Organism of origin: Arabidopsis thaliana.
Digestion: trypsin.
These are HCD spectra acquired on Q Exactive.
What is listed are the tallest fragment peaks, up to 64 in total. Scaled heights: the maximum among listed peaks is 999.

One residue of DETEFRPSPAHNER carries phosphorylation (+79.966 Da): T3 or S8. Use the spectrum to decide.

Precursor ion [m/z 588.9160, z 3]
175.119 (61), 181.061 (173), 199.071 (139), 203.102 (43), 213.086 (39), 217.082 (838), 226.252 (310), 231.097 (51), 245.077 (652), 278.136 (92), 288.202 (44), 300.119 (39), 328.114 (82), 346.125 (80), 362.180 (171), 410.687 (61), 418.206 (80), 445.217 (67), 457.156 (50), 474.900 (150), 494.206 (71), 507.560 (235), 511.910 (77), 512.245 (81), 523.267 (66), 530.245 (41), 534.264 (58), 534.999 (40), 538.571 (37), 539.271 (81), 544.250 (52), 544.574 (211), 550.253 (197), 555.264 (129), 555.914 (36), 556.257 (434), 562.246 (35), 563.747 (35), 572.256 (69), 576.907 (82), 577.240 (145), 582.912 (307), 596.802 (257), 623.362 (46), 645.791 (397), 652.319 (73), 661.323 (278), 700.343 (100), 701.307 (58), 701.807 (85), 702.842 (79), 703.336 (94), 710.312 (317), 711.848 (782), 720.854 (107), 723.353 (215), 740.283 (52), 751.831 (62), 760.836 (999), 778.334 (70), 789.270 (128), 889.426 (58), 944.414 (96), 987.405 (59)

The residue carrying it is S8: DETEFRPS[+79.9663]PAHNER. The ions b3 at 346.125, y10^2 at 645.791 and y11^2 at 710.312 fit S8 and not T3.

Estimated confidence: 0.99
Annotated peaks:
y1: 175.119
internal-ET-CO: 203.102
internal-ET-H2O: 213.086
a2: 217.082
internal-ET: 231.097
b2: 245.077
y4^2: 278.136
b3-H2O: 328.114
b3: 346.125
y6^2: 362.180
y3: 418.206
y8-H3PO4^2: 445.217
b4-H2O: 457.156
y8^2: 494.206
y12^3: 507.560
y9-H3PO4^2: 523.267
internal-TEFR: 534.264
y4: 555.264
p-H3PO4^3: 556.257
y9-NH3^2: 563.747
y9^2: 572.256
p-H2O^3: 582.912
y10-H3PO4^2: 596.802
y10^2: 645.791
y11-H3PO4^2: 661.323
y11-H2O^2: 701.307
y11-H2O^2 isotope: 701.807
y11^2: 710.312
y12-H3PO4^2: 711.848
y6: 723.353
y12-H2O^2: 751.831
y12^2: 760.836
b6: 778.334
y8-H3PO4: 889.426
b8-H3PO4: 944.414
y8: 987.405